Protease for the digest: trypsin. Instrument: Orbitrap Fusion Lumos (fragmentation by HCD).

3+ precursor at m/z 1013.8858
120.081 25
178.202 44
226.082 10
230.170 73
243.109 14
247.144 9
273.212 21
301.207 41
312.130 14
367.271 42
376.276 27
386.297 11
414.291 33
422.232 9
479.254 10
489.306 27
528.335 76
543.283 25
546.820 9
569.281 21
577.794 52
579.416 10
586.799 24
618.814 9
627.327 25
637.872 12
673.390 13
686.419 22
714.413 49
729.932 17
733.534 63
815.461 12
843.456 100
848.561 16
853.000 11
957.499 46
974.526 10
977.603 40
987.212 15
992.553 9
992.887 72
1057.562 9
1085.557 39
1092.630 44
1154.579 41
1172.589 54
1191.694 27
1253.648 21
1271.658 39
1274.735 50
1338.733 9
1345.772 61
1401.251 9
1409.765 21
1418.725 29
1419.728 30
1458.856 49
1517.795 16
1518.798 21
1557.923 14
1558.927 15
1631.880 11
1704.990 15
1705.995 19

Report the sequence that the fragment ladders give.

The precursor's neutral mass is 3038.636 Da, given m/z 1013.8858 and charge 3+.

y series | from C-terminus | start H2O + H+ (19.018):
y1 376.276: +357.258 = K(+229.16)
y2 733.534: +357.258 = K(+229.16)
y3 848.561: +115.027 = D
y4 977.603: +129.042 = E
y5 1092.630: +115.027 = D
y6 1191.694: +99.064 = V
y7 1338.733: +147.039 = M(+15.99)
y8 1409.765: +71.032 = A
From the end of the y ladder to the whole peptide (MH+): 1629.88 = a stretch of undetermined residues

Stepping through the b ions from the N-terminus, beginning from a proton (1.007):
b1 301.207: +300.200 = A with the terminal +229.16
b2 414.291: +113.084 = L/I
b3 528.335: +114.044 = N
b4 714.413: +186.078 = W
b5 843.456: +129.043 = E
b6 957.499: +114.043 = N
b7 1085.557: +128.058 = Q
b8 1172.589: +87.032 = S
b9 1271.658: +99.069 = V
b10 1418.725: +147.067 = F
b11 1517.795: +99.070 = V

b 1517.795 plus y 1409.765 differs from the neutral mass plus two protons by 113.09 = L/I

The matched peptide is (+229.16)-ALNWENQSVFVLAM(+15.99)VDEDK(+229.16)K(+229.16), calculated mass 3038.636 Da. The mass differences alone cannot distinguish L from I.

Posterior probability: 99%
Interpreted peaks: 376.276 is y1, 733.534 is y2, 367.271 is y2^2, 848.561 is y3, 977.603 is y4, 489.306 is y4^2, 1092.630 is y5, 546.820 is y5^2, 1191.694 is y6, 1338.733 is y7, 1409.765 is y8, 301.207 is b1, 414.291 is b2, 528.335 is b3, 714.413 is b4, 843.456 is b5, 957.499 is b6, 1085.557 is b7, 1172.589 is b8, 1271.658 is b9, 1418.725 is b10, 1517.795 is b11, 1274.735 is y7-CH4SO, 1345.772 is y8-CH4SO, 1458.856 is y9-CH4SO, 1557.923 is y10-CH4SO, 1704.990 is y11-CH4SO, 1154.579 is b8-H2O, 1253.648 is b9-H2O, 273.212 is a1, 386.297 is a2, 686.419 is a4, 815.461 is a5, 1057.562 is a7, 992.553 is precursor-CH4SO^3, 243.109 is NQ internal, 247.144 is VF internal, 120.081 is imm(F), 230.170 is cleaved tag, 1419.728 is b10 13C, 1518.798 is b11 13C, 1558.927 is y10-CH4SO 13C, 1705.995 is y11-CH4SO 13C